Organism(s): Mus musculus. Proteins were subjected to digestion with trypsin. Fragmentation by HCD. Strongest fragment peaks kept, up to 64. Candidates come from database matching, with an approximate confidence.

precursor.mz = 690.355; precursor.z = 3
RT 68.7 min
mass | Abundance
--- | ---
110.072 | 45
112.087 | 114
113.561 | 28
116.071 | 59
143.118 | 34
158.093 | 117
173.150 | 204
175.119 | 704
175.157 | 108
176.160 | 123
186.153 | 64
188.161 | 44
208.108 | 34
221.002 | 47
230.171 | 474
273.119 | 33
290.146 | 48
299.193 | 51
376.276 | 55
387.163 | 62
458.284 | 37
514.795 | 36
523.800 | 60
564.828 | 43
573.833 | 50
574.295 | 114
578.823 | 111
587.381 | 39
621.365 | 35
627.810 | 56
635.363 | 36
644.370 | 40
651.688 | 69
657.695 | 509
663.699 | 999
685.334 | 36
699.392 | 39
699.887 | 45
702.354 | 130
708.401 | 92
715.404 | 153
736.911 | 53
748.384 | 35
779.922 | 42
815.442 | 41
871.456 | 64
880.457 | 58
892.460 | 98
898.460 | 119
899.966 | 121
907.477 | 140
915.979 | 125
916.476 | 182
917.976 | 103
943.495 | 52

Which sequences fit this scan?
  [+229.1629]-S[+79.9663]NEK[+229.1629]EQLQGLNDR (99%)

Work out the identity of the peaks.
175.119,y1
290.146,y2
574.295,y5
702.354,y6
815.442,y7
943.495,y8
715.404,y10^2
779.922,y11^2
627.810,b6^2
748.384,b8^2
158.093,y1-NH3
273.119,y2-NH3
387.163,y3-NH3
685.334,y6-NH3
514.795,b5-H3PO4^2
578.823,b6-H3PO4^2
635.363,b7-H3PO4^2
699.392,b8-H3PO4^2
657.695,parent-H3PO4^3
112.087,imm. R-NH3
230.171,whole tag